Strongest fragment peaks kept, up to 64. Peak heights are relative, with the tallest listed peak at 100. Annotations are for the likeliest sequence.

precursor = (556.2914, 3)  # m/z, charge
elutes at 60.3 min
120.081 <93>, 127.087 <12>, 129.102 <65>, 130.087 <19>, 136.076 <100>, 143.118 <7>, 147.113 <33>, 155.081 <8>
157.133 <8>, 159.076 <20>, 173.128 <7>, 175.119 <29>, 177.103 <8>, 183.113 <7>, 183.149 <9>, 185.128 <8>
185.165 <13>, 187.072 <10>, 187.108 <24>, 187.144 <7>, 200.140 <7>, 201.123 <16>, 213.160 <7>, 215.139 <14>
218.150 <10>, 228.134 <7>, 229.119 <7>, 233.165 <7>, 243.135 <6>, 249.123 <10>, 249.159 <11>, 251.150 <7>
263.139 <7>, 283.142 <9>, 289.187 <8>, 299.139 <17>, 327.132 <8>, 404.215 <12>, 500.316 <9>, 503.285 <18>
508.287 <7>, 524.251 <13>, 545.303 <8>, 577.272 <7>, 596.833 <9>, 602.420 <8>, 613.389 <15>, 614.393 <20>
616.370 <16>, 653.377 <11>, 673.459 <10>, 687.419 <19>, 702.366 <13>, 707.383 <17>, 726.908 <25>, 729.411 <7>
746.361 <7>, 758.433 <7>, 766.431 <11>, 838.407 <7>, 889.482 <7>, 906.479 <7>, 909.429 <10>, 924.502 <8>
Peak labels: 147.113 (y1 +K); 218.150 (y2 +A); 289.187 (y3 +A); 404.215 (y4 +D); 503.285 (y5 +V); 616.370 (y6 +L); 758.433 (y8 +AA); 327.132 (b2 +YY); 577.272 (b4 +LH); 909.429 (b7 +FNA); 129.102 (y1-H2O); 130.087 (y1-NH3); 200.140 (y2-H2O); 201.123 (y2-NH3); 299.139 (a2); 120.081 (immonium F); 136.076 (immonium Y)
Assignment: YYLHFNAAALVDAAK (99%)
Elemental formula: C79H115N19O21 | Error: +0.5 ppm | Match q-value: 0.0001

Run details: Origin (species): Maribacter sp. MAR_2009_72. Experimental condition: strain: MAR_2009_72 (DSM 29384); material: cells; medium: HaHa_100V with 0.3 g/L casamino acids; treatment: galactose; dose: 2 g/L; time: harvest at OD600 0.25. Digested with trypsin. Precursors were fragmented using HCD; instrument: Q Exactive HF.